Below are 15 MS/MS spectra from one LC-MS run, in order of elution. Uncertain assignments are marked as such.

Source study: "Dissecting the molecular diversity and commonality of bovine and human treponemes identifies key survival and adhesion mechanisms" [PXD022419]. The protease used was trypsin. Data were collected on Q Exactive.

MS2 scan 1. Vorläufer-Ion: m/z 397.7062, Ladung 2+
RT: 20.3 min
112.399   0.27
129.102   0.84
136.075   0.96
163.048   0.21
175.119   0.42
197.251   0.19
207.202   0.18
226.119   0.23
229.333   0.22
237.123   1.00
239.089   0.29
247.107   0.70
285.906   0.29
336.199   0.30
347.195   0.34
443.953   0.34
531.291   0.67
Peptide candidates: no reliable match

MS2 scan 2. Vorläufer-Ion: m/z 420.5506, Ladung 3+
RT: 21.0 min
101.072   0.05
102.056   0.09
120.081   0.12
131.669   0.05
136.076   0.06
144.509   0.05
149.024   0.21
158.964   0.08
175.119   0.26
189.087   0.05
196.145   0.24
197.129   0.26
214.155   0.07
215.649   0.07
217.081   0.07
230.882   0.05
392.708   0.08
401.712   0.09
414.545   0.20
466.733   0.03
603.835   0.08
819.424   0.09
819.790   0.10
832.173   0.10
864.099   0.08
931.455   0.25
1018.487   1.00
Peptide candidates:
1. QLSEEQDRVR | 0.85
2. something else | 0.15
PTMs: none
Elemental formula: C50H86N18O20
Precursor error: +2.7 ppm
Intensity explained: 59%
Order not fixed by the main ion series: Q1-L2, E5-D7, R8-V9
Ion assignments: {"101.072": "a1", "102.056": "imm. E", "175.119": "y1", "189.087": "internal SE-CO", "214.155": "a2", "215.649": "y3++", "217.081": "internal SE", "392.708": "y6-H2O++", "401.712": "y6++", "414.545": "parent-H2O+++", "931.455": "y7", "1018.487": "y8"}

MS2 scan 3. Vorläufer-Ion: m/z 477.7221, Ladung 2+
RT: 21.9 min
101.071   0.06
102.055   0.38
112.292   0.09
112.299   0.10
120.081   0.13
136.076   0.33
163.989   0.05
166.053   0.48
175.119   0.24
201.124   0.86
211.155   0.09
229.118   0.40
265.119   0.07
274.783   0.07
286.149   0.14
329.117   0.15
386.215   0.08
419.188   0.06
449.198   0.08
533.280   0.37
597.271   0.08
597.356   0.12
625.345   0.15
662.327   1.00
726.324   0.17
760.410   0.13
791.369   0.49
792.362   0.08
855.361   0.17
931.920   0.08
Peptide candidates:
1. VEEFM[+15.9949]QR | 0.85
2. something else | 0.15
PTMs: oxidation on M5
Elemental formula: C40H63N11O14S
Precursor error: +2.1 ppm
Intensity explained: 67%
Order not fixed by the main ion series: E3-Q6
Ion assignments: {"101.071": "imm. Q", "102.055": "imm. E", "120.081": "imm. F", "175.119": "y1", "201.124": "a2", "229.118": "b2", "286.149": "y2-NH3", "386.215": "y3-CH4SO", "533.280": "y4-CH4SO", "662.327": "y5-CH4SO", "726.324": "y5", "791.369": "y6-CH4SO", "855.361": "y6"}

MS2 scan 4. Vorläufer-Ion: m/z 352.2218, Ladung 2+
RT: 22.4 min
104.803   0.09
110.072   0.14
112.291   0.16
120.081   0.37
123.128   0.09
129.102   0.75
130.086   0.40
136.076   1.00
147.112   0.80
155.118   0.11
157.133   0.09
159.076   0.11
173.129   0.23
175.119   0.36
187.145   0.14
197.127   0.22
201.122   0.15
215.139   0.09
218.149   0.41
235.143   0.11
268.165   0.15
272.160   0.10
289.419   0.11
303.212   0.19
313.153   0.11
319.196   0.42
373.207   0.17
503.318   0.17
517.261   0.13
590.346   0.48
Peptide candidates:
1. LSALTAK | 0.90
PTMs: none
Elemental formula: C31H58N8O10
Precursor error: +2.1 ppm
Intensity explained: 59%
Order not fixed by the main ion series: none
Ion assignments: {"129.102": "y1-H2O", "130.086": "y1-NH3", "147.112": "y1", "159.076": "internal SA", "173.129": "a2", "187.145": "internal LT-CO", "197.127": "internal LT-H2O", "201.122": "b2", "215.139": "internal LT", "218.149": "y2", "272.160": "b3", "319.196": "y3", "373.207": "internal SALT", "503.318": "y5", "590.346": "y6"}

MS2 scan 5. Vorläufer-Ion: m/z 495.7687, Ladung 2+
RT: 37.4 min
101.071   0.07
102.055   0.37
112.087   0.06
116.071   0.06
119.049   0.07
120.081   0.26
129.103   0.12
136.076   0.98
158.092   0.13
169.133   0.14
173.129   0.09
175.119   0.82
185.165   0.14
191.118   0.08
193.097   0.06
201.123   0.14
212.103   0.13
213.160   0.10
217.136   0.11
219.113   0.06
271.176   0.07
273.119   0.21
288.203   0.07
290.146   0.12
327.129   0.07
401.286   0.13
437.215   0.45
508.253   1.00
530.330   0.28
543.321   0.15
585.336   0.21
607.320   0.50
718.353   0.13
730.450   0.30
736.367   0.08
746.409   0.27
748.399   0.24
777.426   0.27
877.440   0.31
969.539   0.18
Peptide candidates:
1. IMSEEILR | 0.95
PTMs: none
Elemental formula: C42H75N11O14S
Precursor error: +1.3 ppm
Intensity explained: 29%
Order not fixed by the main ion series: S3-E4
Ion assignments: {"102.055": "imm. E", "112.087": "imm. R-NH3", "158.092": "y1-NH3", "175.119": "y1", "217.136": "a2", "271.176": "y2-NH3", "288.203": "y2", "401.286": "y3", "530.330": "y4", "746.409": "y6", "877.440": "y7"}
Another precursor seems to contribute: KLQASGYEVAFDR, 3+, precursor 495.26. Ions: y2 290.146, y3 437.215, y4 508.253, b6 585.336, y5 607.320, y6 736.367, b7 748.399

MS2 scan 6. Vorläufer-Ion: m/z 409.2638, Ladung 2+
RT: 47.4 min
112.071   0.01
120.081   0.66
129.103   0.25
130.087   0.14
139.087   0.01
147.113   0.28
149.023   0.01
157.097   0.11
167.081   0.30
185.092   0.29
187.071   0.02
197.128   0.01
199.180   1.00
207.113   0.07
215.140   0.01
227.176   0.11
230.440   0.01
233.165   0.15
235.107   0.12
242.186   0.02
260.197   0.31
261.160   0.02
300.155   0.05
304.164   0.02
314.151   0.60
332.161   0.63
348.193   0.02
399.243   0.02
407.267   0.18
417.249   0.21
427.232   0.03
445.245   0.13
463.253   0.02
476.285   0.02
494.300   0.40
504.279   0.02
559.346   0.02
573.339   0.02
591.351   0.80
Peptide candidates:
1. LLPSFLK | 0.90
PTMs: none
Elemental formula: C41H68N8O9
Precursor error: +2.6 ppm
Intensity explained: 93%
Order not fixed by the main ion series: none
Ion assignments: {"120.081": "imm. F", "129.103": "y1-H2O", "130.087": "y1-NH3", "147.113": "y1", "157.097": "internal PS-CO", "167.081": "internal PS-H2O", "185.092": "internal PS", "199.180": "a2", "207.113": "internal SF-CO", "227.176": "b2", "233.165": "internal FL-CO", "235.107": "internal SF", "242.186": "y2-H2O", "260.197": "y2", "261.160": "internal FL", "314.151": "internal PSF-H2O", "332.161": "internal PSF", "348.193": "internal SFL", "407.267": "y3", "445.245": "internal LPSF", "476.285": "y4-H2O", "494.300": "y4", "573.339": "y5-H2O", "591.351": "y5"}

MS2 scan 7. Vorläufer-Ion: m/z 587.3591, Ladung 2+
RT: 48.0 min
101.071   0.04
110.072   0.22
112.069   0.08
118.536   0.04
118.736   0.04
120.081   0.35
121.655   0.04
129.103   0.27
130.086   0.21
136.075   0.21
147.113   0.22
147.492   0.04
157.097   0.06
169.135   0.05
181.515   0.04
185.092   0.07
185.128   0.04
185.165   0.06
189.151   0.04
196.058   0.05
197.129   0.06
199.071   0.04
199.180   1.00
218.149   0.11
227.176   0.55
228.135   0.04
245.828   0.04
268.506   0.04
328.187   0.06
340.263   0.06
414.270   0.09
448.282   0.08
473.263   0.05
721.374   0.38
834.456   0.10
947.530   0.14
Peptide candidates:
1. IIIIGTSDLTK | 0.75
2. something else | 0.25
Ion assignments: {"129.103": "y1-H2O", "130.086": "y1-NH3", "147.113": "y1", "199.180": "a2", "227.176": "b2", "340.263": "b3", "721.374": "y7", "834.456": "y8", "947.530": "y9"}

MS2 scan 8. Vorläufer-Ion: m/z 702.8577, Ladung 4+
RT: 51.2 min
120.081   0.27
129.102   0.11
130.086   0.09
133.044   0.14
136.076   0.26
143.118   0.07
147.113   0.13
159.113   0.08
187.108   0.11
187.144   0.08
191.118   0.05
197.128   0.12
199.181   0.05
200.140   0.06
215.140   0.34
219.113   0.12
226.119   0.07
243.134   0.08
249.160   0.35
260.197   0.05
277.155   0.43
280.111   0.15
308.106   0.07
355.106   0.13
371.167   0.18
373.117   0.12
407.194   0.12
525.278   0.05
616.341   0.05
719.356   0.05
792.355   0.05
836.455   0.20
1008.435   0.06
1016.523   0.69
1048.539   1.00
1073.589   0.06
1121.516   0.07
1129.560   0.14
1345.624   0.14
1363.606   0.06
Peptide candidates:
1. ELILREYDDTDVANLPDERYQIK | 0.90
PTMs: none
Elemental formula: C123H194N32O43
Precursor error: +1.4 ppm
Intensity explained: 39%
Order not fixed by the main ion series: E1-L2, I3-L15, P16-D17, E18-R19, Y20-Q21
Ion assignments: {"129.102": "y1-H2O", "130.086": "y1-NH3", "136.076": "imm. Y", "147.113": "y1", "215.140": "a2", "243.134": "b2", "260.197": "y2", "836.455": "y6", "1048.539": "y8", "1129.560": "b19++", "1345.624": "b11-H2O"}

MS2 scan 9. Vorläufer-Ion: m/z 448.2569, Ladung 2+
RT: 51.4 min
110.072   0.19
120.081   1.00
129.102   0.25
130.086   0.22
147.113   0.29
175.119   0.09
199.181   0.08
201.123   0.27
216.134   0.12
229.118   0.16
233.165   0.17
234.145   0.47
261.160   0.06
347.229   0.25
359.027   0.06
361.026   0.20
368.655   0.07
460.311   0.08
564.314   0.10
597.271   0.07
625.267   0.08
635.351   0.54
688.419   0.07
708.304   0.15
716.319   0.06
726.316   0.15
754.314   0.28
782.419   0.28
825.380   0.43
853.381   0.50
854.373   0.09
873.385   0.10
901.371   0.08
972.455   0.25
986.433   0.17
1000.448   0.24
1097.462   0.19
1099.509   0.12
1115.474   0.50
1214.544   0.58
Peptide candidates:
1. IFAEFLR | 0.75
2. something else | 0.25
Ion assignments: {"120.081": "imm. F", "175.119": "y1", "233.165": "a2", "261.160": "b2", "564.314": "y4", "635.351": "y5", "782.419": "y6"}

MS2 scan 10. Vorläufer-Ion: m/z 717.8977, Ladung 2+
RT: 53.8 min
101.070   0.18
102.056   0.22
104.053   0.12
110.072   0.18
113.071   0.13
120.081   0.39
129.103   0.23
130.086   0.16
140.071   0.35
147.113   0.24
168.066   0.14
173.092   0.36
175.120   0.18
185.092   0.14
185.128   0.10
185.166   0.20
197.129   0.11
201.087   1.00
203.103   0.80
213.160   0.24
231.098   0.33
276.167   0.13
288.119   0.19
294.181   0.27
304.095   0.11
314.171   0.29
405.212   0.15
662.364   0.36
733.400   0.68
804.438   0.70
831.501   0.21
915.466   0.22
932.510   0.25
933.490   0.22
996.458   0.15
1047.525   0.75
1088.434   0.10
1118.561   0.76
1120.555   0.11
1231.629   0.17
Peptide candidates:
1. IVLIGVSFNSEEK | 0.50
2. something else | 0.50
Ion assignments: {"102.056": "imm. E", "120.081": "imm. F", "129.103": "y1-H2O", "130.086": "y1-NH3", "147.113": "y1", "185.166": "a2", "213.160": "b2", "996.458": "y9"}

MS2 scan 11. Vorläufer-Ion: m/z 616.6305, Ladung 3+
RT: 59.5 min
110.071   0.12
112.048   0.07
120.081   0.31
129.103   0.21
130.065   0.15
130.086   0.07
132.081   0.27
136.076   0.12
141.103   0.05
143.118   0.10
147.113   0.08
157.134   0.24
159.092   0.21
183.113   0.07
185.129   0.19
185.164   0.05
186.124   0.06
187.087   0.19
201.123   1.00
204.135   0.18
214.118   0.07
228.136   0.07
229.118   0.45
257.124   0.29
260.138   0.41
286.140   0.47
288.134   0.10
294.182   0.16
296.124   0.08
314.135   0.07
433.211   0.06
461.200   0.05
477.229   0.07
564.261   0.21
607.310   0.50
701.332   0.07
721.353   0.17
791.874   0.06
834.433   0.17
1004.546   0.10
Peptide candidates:
1. TWALVNEFWHSTGDGK | 0.90
PTMs: none
Elemental formula: C85H118N22O25
Precursor error: +3.1 ppm
Intensity explained: 28%
Order not fixed by the main ion series: T1-W2, A3-H10, T12-D14
Ion assignments: {"110.071": "imm. H", "120.081": "imm. F", "129.103": "y1-H2O", "130.086": "y1-NH3", "147.113": "y1", "159.092": "imm. W", "186.124": "y2-H2O", "204.135": "y2", "260.138": "a2", "288.134": "b2", "477.229": "y5", "564.261": "y6"}
Another precursor seems to contribute: DLGLLNPSEFK, 2+, precursor 616.83. Ions: b2 229.118, b3 286.140, y2 294.182, y5 607.310, y6 721.353, y7 834.433, y9 1004.546

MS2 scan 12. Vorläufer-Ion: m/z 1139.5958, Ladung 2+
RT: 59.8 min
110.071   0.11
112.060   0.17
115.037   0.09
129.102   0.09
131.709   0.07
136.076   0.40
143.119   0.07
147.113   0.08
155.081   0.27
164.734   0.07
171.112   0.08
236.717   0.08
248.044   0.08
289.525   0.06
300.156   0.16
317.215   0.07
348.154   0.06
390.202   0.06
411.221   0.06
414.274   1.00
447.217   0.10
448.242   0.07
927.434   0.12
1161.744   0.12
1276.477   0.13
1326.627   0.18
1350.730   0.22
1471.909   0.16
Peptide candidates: no reliable match

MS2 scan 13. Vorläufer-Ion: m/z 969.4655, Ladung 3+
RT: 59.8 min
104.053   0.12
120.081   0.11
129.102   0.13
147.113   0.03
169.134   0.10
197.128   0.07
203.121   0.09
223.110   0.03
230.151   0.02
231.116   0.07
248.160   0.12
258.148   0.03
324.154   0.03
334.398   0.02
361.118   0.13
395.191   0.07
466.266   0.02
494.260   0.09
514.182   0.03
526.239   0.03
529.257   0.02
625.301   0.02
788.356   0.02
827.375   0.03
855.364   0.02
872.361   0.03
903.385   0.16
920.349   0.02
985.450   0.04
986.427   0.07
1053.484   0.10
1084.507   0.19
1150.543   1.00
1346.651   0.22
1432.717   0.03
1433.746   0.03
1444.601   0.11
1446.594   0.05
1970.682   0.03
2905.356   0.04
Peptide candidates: unknown

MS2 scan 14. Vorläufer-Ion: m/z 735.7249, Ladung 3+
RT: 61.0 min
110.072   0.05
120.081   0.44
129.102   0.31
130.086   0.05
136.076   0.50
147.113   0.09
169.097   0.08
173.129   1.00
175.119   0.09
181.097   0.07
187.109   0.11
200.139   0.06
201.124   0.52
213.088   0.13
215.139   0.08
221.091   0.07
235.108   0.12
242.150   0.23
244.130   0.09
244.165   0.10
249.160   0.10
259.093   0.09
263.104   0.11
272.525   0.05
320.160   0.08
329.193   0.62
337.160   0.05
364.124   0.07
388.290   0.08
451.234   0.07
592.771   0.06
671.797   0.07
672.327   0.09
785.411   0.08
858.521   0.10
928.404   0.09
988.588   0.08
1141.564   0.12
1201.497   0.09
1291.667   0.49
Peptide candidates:
1. SLVSGVEELGGGFDNAWVIKK | 0.90
PTMs: none
Elemental formula: C100H157N25O31
Precursor error: +2.3 ppm
Intensity explained: 47%
Order not fixed by the main ion series: S1-L2, V3-D14, N15-V18, I19-K20
Ion assignments: {"120.081": "imm. F", "129.102": "y1-H2O", "130.086": "y1-NH3", "147.113": "y1", "169.097": "internal VS-H2O", "173.129": "a2", "187.109": "internal VS", "201.124": "b2", "235.108": "internal FD-CO", "244.130": "internal VSG", "259.093": "internal EE", "263.104": "internal FD", "388.290": "y3", "858.521": "y7"}

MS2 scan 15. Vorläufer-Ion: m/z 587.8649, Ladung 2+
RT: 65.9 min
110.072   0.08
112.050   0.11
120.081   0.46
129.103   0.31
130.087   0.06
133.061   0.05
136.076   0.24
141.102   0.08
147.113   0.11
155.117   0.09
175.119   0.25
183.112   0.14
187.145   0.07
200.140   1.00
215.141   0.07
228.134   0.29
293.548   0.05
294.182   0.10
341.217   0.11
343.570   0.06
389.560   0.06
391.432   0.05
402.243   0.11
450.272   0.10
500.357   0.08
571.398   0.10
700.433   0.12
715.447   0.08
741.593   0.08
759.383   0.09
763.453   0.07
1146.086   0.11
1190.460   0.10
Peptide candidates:
1. NILAVTLGVFK | 0.85
2. something else | 0.15
PTMs: none
Elemental formula: C56H95N13O14
Precursor error: +2.6 ppm
Intensity explained: 55%
Order not fixed by the main ion series: N1-I2, A4-L7, G8-V9
Ion assignments: {"120.081": "imm. F", "129.103": "y1-H2O", "130.087": "y1-NH3", "147.113": "y1", "187.145": "internal TL-CO", "200.140": "a2", "215.141": "internal TL", "228.134": "b2", "294.182": "y2", "341.217": "b3", "450.272": "y4"}